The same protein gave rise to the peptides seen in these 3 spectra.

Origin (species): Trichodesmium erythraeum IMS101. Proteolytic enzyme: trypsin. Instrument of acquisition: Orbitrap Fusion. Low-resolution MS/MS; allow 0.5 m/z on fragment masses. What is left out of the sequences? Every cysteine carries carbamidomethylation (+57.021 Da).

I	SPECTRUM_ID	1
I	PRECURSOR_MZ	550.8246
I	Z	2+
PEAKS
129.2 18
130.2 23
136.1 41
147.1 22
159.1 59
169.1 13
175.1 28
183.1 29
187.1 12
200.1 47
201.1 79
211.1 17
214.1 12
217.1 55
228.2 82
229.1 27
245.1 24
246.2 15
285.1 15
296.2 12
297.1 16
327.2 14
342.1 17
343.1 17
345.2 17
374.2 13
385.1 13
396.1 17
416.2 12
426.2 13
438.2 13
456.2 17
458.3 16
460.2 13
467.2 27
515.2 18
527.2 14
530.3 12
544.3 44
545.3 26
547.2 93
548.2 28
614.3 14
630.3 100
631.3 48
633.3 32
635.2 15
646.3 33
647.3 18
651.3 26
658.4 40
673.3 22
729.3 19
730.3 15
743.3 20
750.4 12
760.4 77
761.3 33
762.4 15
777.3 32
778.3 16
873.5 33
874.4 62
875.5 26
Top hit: LNLNVSTALR (0.99)
Peak identities: 175.1 (y1) | 460.2 (y4) | 547.2 (y5) | 646.3 (y6) | 760.4 (y7) | 873.5 (y8) | 228.2 (b2) | 342.1 (y3-NH3) | 530.3 (y5-NH3) | 211.1 (b2-NH3) | 438.2 (b4-NH3) | 200.1 (a2) | 548.2 (y5 iso1) | 647.3 (y6 iso1) | 761.3 (y7 iso1)

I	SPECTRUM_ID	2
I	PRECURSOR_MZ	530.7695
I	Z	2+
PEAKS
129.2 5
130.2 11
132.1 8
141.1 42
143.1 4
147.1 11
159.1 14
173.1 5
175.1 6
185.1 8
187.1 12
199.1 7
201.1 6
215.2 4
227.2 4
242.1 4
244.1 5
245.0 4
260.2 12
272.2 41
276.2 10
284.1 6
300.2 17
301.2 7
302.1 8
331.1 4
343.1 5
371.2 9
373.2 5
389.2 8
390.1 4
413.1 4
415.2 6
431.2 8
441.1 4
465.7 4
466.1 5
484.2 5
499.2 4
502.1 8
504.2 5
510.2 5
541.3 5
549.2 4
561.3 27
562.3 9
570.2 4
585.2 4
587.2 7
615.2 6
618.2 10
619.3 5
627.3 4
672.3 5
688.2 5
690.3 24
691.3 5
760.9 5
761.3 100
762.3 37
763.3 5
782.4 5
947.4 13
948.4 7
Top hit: LWAEGDELK (0.99)
Peak identities: 147.1 (y1) | 260.2 (y2) | 389.2 (y3) | 504.2 (y4) | 561.3 (y5) | 690.3 (y6) | 761.3 (y7) | 947.4 (y8) | 300.2 (b2) | 371.2 (b3) | 242.1 (y2-H2O) | 272.2 (a2) | 343.1 (a3) | 159.1 (Imm-W) | 562.3 (y5 iso1) | 691.3 (y6 iso1) | 762.3 (y7 iso1) | 948.4 (y8 iso1)

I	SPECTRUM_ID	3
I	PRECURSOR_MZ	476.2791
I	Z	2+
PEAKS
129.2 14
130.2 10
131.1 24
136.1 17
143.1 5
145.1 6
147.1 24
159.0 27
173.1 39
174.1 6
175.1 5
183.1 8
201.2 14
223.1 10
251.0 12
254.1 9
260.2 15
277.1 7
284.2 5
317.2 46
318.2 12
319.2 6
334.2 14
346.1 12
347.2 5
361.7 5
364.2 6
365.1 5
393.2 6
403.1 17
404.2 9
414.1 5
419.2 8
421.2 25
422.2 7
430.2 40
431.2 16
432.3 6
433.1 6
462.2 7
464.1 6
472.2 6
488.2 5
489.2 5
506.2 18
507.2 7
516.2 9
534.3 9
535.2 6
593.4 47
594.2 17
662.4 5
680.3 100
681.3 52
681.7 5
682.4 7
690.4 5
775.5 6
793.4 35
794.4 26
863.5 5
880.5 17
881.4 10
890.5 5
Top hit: ASLSYLGIK (0.99)
Peak identities: 147.1 (y1) | 260.2 (y2) | 317.2 (y3) | 430.2 (y4) | 593.4 (y5) | 680.3 (y6) | 793.4 (y7) | 880.5 (y8) | 159.0 (b2) | 662.4 (y6-H2O) | 775.5 (y7-H2O) | 863.5 (y8-NH3) | 254.1 (b3-H2O) | 131.1 (a2) | 136.1 (Imm-Y) | 431.2 (y4 iso1) | 594.2 (y5 iso1) | 681.3 (y6 iso1) | 881.4 (y8 iso1)

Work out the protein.
AMP-dependent synthetase and ligase (Tery_3820, Q10Y10).

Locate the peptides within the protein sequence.
LWAEGDELK (17-25), LNLNVSTALR (95-104), ASLSYLGIK (726-734).

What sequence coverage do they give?
Coverage 2% (28/1453 residues).